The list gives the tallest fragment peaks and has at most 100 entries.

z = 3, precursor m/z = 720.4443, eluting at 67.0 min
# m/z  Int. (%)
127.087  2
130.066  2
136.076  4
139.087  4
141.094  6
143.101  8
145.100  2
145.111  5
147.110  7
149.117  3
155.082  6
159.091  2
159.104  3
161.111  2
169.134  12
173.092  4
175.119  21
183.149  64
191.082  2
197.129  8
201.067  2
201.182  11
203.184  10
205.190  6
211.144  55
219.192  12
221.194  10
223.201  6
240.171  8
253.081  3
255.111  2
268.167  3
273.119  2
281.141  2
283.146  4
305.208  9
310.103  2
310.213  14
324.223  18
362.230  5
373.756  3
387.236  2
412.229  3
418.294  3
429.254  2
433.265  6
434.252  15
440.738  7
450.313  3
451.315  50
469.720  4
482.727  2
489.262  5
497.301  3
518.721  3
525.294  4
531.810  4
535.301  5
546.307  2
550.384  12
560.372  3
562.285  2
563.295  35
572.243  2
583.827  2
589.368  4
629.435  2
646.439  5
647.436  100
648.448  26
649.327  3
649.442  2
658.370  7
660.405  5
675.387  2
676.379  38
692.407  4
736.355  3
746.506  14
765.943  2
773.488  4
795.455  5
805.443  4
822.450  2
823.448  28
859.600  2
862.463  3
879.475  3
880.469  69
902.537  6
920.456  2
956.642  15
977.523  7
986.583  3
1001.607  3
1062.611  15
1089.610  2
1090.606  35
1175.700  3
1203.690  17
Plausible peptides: {"(+304.21)-EEIFGPILPIVPVK(+304.21)": 0.99}
Chemical formula: C90[13C]14H171N21[15N]2O25 | Theoretical neutral mass: 2158.3227 Da | Precursor error: -5.4 ppm | Explained intensity: 68% | Cleavages seen: 12 of 13 | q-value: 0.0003 | Measured neutral mass: 2158.311 Da | Residues whose order the peaks leave open: P9-I10
Peaks accounted for: 127.087 = int GP-CO, 155.082 = int GP, 169.134 = int VP-CO, 183.149 = int PI-CO, 197.129 = int VP, 211.144 = int PI, 268.167 = int GPI, 310.213 = int PIV, 324.223 = y_3++, 373.756 = y_4++, 434.252 = b_1, 451.315 = y_1, 535.301 = a_2, 550.384 = y_2, 563.295 = b_2, 647.436 = y_3, 658.370 = b_3-H2O, 676.379 = b_3, 746.506 = y_4, 795.455 = a_4, 805.443 = b_4-H2O, 823.448 = b_4, 862.463 = b_5-H2O, 880.469 = b_5, 956.642 = y_6, 977.523 = b_6, 1062.611 = a_7, 1090.606 = b_7, 1175.700 = a_8, 1203.690 = b_8

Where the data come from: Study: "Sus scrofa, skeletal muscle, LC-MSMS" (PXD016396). The sample was taken from Sus scrofa domesticus. Peptides were generated by digestion with trypsin. Instrument: Orbitrap Fusion, HCD.